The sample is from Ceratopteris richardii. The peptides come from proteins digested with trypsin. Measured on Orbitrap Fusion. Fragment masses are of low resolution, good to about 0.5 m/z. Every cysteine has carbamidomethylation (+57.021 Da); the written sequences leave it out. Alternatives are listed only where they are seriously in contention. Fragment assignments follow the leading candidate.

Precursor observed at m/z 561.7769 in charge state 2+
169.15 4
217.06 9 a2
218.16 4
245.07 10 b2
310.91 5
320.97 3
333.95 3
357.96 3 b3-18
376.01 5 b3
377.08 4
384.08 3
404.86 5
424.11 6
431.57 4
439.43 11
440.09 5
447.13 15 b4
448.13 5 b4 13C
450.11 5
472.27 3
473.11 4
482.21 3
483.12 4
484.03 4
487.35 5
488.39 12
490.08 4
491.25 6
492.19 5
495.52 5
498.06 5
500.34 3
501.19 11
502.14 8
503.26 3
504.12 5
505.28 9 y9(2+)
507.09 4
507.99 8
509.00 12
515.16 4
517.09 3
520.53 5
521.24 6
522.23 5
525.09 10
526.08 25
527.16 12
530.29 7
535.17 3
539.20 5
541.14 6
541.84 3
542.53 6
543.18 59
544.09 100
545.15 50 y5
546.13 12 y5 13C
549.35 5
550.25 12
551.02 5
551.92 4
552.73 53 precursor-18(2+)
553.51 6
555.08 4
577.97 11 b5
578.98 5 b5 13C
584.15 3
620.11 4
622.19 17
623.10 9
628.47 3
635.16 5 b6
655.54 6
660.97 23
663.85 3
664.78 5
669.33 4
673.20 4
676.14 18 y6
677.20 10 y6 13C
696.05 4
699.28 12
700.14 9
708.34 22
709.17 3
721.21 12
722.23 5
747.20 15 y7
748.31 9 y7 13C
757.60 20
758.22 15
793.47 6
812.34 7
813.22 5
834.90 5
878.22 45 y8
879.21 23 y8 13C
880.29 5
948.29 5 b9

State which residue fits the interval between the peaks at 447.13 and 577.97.
Measured gap 130.84 versus residue mass 131.04: a match to methionine (M).

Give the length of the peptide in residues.
Number of residues: 10.

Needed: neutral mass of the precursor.
Taking the proton mass 1.00728 off the m/z and then multiplying by 2 gives 1121.539 Da.

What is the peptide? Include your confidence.
LMMAMGEALR, probability 99%

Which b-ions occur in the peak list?
b2, b3, b4, b5, b6 and b9.

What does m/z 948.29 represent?
m/z: 948.29 | Ion: b9 | Description: the first 9 residues (LMMAMGEAL), charge 1+

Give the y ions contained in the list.
y5, y6, y7, y8 and y9.

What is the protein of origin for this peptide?
Sedoheptulose-1,7-bisphosphatase, chloroplastic (KP509_06G067900, A0A8T2ULA7), residues 97 to 106.